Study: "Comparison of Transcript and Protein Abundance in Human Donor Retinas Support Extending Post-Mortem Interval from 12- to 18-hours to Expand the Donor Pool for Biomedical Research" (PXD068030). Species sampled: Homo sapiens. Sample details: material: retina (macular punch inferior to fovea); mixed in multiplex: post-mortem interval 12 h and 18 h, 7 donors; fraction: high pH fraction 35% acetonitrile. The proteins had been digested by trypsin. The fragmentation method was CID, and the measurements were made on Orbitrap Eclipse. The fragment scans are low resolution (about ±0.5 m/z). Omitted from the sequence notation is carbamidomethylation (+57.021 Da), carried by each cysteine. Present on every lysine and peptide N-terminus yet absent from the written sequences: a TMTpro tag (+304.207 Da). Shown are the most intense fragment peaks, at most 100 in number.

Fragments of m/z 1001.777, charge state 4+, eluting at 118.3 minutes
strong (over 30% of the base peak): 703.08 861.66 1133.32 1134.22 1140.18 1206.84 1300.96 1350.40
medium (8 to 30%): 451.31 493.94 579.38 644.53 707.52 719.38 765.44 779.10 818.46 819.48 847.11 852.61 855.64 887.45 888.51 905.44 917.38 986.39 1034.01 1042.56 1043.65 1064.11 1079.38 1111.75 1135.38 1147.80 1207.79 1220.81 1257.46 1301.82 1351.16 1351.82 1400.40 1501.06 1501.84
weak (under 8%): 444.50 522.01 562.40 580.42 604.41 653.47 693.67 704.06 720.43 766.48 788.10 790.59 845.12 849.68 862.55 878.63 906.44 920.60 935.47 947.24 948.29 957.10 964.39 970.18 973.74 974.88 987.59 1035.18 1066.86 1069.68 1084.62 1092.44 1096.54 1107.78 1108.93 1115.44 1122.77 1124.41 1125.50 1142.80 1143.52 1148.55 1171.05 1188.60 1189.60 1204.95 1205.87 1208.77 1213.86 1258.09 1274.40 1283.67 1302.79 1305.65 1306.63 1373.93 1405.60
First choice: IWDVSVN(deam)SVVSTFPMGSTVLDQQLGCLWQK
Estimated probability: 0.90
Modified residues: deamidation on N7
Theoretical neutral mass: 4003.0720 Da
Bonds covered: 16 of 29
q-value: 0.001
Protein match: WD repeat-containing protein 1 (WDR1, O75083)
Protein positions: 260-289
Observed mass: 4003.079 Da
Annotated peaks: 1133.32 -> y17^2 | 1350.40 -> y21^2 | 1300.96 -> y20^2 | 703.08 -> b10^2 | 1206.84 -> y18^2 | 818.46 -> b4 | 1257.46 -> y19^2 | 579.38 -> y2 | 887.45 -> b5-18 | 765.44 -> y3 | 451.31 -> y1 | 1501.06 -> y24^2 | 905.44 -> b5 | 819.48 -> b4 iso1 | 847.11 -> y11^2 | 1147.80 -> b19-18^2 | 719.38 -> b3 | 888.51 -> b5-18 iso1 | 906.44 -> b5 iso1 | 878.63 -> y4 | 1188.60 -> b8-18 | 580.42 -> y2 iso1 | 604.41 -> b2 | 766.48 -> y3 iso1 | 1305.65 -> b9 | 1306.63 -> b9 iso1 | 1084.62 -> y16^2